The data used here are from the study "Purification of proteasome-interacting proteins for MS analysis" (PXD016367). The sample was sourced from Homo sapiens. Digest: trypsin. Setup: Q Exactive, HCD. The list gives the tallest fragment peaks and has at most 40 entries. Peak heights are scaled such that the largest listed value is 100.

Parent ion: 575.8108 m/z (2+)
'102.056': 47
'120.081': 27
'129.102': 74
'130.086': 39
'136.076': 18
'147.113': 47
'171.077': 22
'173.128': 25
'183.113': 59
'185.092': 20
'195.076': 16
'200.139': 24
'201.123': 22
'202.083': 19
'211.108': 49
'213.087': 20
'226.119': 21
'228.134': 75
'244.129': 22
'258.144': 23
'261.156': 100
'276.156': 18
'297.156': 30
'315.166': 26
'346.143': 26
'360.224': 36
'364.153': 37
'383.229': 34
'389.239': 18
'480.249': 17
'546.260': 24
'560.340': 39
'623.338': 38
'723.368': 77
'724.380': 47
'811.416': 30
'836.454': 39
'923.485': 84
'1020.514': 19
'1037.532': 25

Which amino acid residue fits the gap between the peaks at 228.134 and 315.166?
A residue mass of 87.032, that of serine (S), matches the observed gap of 87.032.

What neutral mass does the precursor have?
A neutral mass of 1149.607 Da follows from (m/z − 1.00728) × 2.

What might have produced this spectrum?
LNSLM(diox)SLVNK
Confidence in the match: 0.90
Runners-up: -

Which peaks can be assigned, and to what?
261.16,y2
923.49,y8
723.37,y6
228.13,b2
129.10,y1-H2O
183.11,int(SL-H2O)
211.11,b2-NH3
147.11,y1
836.45,y7
130.09,y1-NH3
560.34,y5
364.15,int(SLM(diox))
360.22,y3
297.16,b3-H2O
315.17,b3
346.14,int(SLM(diox)-H2O)
1037.53,y9
173.13,int(SL-CO)
200.14,a2
244.13,y2-NH3
201.12,int(SL)
202.08,int(NS)

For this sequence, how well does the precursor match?
The calculated m/z is 575.8105, so the error is +0.6 ppm.

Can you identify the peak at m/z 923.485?
Peak m/z 923.485 -> y8: the last 8 residues (SLMSLVNK), charge 1+.